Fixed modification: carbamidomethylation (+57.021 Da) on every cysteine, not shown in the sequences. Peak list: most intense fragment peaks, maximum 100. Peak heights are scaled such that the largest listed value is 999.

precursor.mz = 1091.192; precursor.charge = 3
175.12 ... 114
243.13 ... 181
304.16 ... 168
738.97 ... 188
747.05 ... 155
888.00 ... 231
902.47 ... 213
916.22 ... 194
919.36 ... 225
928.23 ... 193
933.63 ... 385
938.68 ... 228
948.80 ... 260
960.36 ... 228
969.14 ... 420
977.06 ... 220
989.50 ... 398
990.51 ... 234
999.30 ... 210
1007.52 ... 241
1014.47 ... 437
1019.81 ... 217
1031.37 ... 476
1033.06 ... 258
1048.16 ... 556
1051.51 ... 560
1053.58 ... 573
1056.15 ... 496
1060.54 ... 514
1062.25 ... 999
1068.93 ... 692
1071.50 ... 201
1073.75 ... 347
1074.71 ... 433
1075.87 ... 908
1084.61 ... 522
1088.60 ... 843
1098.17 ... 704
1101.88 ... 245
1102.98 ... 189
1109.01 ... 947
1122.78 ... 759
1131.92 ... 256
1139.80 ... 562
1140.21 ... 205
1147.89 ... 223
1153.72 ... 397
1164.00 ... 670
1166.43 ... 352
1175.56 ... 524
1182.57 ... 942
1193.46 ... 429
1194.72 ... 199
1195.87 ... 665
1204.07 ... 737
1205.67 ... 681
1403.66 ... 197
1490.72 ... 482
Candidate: LELAQFDELAAFSQFASDLDASTQQQLER
Match probability: 90%
PTMs: none | Formula: C143H219N37O51 | Measured neutral mass: 3270.554 Da | Order not shown by the fragments: L1-E2, L3-A10, A11-A16, D18-L19, T23-L27
What each peak is:
175.12: y1
243.13: b2
304.16: y2
902.47: y7
989.50: y8
1060.54: y9
1071.50: y19^2
1175.56: y10
1403.66: y12
1490.72: y13

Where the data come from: Enzymatic digestion was performed using trypsin. Recorded on Q Exactive.